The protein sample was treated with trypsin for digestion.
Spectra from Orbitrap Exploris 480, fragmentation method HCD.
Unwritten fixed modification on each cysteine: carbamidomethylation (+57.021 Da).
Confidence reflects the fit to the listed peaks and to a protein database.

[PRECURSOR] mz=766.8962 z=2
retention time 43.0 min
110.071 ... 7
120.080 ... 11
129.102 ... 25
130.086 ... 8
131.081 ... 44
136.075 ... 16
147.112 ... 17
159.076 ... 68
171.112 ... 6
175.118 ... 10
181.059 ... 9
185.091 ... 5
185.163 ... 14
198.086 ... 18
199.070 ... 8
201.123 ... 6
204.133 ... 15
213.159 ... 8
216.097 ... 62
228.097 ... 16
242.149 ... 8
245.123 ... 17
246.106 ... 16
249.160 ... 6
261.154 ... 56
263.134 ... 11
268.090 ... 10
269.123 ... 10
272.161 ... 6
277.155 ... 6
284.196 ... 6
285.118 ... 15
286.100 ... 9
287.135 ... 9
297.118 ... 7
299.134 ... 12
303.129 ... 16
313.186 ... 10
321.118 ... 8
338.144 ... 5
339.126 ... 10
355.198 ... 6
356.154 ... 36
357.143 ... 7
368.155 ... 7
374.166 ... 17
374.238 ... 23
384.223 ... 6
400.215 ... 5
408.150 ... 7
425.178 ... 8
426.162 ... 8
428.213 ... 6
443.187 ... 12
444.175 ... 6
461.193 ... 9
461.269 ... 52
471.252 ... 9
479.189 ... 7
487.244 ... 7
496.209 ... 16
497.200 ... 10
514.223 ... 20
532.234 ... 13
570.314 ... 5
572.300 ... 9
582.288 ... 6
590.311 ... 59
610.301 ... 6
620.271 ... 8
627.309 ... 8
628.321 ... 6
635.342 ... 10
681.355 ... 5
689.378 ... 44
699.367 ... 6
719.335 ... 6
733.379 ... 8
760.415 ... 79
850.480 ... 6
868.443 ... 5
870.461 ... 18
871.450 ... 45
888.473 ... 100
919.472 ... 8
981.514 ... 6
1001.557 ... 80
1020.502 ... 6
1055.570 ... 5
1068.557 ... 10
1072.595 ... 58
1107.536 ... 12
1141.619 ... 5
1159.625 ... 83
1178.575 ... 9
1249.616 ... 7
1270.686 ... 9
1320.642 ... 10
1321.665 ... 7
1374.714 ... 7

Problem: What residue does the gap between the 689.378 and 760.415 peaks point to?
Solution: That is a gap of 71.037, so it matches alanine (A) (residue mass 71.037).

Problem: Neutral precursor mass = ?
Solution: Computed: 1531.778 Da. Method: (m/z − 1.00728) × 2.

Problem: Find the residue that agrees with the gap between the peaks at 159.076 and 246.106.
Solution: The gap comes to 87.030. The residue that fits is serine (S), residue mass 87.032.

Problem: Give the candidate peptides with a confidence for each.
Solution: SASQSAIQAVESLGGK [firm, 99%]

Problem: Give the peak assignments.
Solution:
y(1)-H2O+	129.102
y(1)-NH3+	130.086
a(2)+	131.081
y(1)+	147.112
b(2)+	159.076
int. AV	171.112
int. SQ-H2O	198.086
int. SL	201.123
y(2)+	204.133
int. SQ	216.097
b(3)-H2O+	228.097
int. IQ	242.149
b(3)+	246.106
y(3)+	261.154
int. ASQ-H2O	269.123
int. SAI	272.161
int. SQS-H2O	285.118
int. ASQ	287.135
int. SQS	303.129
int. AIQ	313.186
b(4)-H2O+	356.154
b(4)-NH3+	357.143
b(4)+	374.166
y(4)+	374.238
int. AIQA	384.223
int. QSAI	400.215
int. QAVE	428.213
b(5)-H2O+	443.187
b(5)+	461.193
y(5)+	461.269
b(6)-H2O+	514.223
b(6)+	532.234
y(6)-H2O+	572.300
y(6)+	590.311
b(7)-H2O+	627.309
y(13)-H2O++	635.342
y(7)+	689.378
y(8)+	760.415
y(9)-H2O+	870.461
y(9)-NH3+	871.450
y(9)+	888.473
y(10)+	1001.557
y(11)-NH3+	1055.570
y(11)+	1072.595
y(12)-H2O+	1141.619
y(12)+	1159.625
y(14)+	1374.714

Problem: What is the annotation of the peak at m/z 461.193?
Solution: The ion b(5)+ accounts for m/z 461.193: the first 5 residues (SASQS), charge 1+.

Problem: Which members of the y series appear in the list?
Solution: y1, y2, y3, y4, y5, y6, y7, y8, y9, y10, y11, y12 and y14.